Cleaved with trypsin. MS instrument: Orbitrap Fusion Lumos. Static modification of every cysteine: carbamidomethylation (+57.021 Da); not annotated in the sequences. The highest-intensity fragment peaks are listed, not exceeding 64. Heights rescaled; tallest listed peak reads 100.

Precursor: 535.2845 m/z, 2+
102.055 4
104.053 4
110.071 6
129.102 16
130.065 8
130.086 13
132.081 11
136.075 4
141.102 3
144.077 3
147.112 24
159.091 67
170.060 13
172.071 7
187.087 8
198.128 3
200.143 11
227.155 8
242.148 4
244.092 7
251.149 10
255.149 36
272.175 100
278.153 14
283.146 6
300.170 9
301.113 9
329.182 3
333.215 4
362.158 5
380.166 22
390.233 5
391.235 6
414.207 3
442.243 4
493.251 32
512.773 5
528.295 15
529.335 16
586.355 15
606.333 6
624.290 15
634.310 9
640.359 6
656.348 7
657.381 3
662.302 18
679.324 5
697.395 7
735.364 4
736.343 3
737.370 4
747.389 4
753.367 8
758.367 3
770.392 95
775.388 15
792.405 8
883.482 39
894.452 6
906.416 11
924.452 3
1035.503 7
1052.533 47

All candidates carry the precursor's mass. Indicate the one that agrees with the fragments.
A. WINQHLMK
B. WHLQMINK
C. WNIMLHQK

A - WINQHLMK.

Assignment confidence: 99%
Fragment ions: M immonium (104.053), H immonium (110.071), y1-H2O (129.102), y1-NH3 (130.086), y1 (147.112), W immonium (159.091), internal HL (251.149), a2 (272.175), y2 (278.153), b2 (300.170), internal NQH (380.166), y3 (391.235), b3 (414.207), y7++ (442.243), internal INQH (493.251), y4 (528.295), y5 (656.348), b5-NH3 (662.302), b5 (679.324), y6-NH3 (753.367), y6 (770.392), b6-NH3 (775.388), b6 (792.405), y7 (883.482), b7-NH3 (906.416)